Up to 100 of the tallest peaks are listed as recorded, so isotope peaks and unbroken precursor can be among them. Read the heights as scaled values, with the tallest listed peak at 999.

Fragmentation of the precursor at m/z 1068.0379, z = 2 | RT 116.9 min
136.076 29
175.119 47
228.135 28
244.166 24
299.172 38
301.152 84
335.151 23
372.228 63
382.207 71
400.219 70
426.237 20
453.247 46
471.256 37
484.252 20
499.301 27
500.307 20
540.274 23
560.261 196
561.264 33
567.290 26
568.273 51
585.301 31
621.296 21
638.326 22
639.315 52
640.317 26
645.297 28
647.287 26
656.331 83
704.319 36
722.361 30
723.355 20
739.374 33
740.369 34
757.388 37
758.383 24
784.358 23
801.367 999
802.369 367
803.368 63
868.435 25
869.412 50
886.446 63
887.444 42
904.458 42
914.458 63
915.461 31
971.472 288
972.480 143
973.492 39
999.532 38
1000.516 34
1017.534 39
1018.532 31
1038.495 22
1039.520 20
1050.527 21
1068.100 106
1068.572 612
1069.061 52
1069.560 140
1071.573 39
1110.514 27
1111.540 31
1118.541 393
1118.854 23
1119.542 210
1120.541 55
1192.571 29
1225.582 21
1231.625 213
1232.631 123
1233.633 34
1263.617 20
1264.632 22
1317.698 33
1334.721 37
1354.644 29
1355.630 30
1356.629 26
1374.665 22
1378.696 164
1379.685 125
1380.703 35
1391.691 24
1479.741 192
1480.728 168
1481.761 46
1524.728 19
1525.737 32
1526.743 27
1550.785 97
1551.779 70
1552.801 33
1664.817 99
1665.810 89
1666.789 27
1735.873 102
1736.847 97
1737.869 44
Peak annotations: 175.119 = y1 +R, 335.151 = y2 +C[+57.0215], 560.261 = y5 +PGA, 647.287 = y6 +S, 704.319 = y7 +G, 801.367 = y8 +P, 914.458 = y9 +L, 971.472 = y10 +G, 1118.541 = y11 +F, 1231.625 = y12 +I, 1378.696 = y13 +F, 1479.741 = y14 +T, 740.369 = y14++, 1550.785 = y15 +A, 1664.817 = y16 +N, 1735.873 = y17 +A, 868.435 = y17++, 301.152 = b4, 400.219 = b5 +V, 471.256 = b6 +A, 585.301 = b7 +N, 656.331 = b8 +A, 757.388 = b9 +T, 904.458 = b10 +F, 1017.534 = b11 +I, 1334.721 = b14 +FGL, 382.207 = b5-H2O, 453.247 = b6-H2O, 567.290 = b7-H2O, 568.273 = b7-NH3, 638.326 = b8-H2O, 639.315 = b8-NH3, 739.374 = b9-H2O, 886.446 = b10-H2O, 999.532 = b11-H2O, 1000.516 = b11-NH3, 1317.698 = b14-NH3, 228.135 = AGV internal, 299.172 = AGVA internal, 561.264 = y5 isotope, 640.317 = b8-NH3 isotope, 802.369 = y8 isotope, 803.368 = y8 2nd isotope, 887.444 = b10-H2O isotope, 915.461 = y9 isotope, 972.480 = y10 isotope, 973.492 = y10 2nd isotope, 1018.532 = b11 isotope, 1119.542 = y11 isotope, 1120.541 = y11 2nd isotope, 1232.631 = y12 isotope, 1233.633 = y12 2nd isotope, 1551.779 = y15 isotope, 1665.810 = y16 isotope
Interpretation: ATAGVANATFIFGLPGSPGAC[+57.0215]R
Reliability: 0.99
PTMs: carbamidomethylation on C21
Precursor mass error: -0.8 ppm
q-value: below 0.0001
Source protein: Molybdenum cofactor biosynthesis protein B (moaB, Q1MKS3)
Protein positions: 125-146
Protein's organism: Rhizobium johnstonii

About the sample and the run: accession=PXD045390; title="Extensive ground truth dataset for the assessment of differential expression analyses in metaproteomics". Protease for the digest: trypsin. Recorded with HCD fragmentation (instrument: Orbitrap Exploris 480).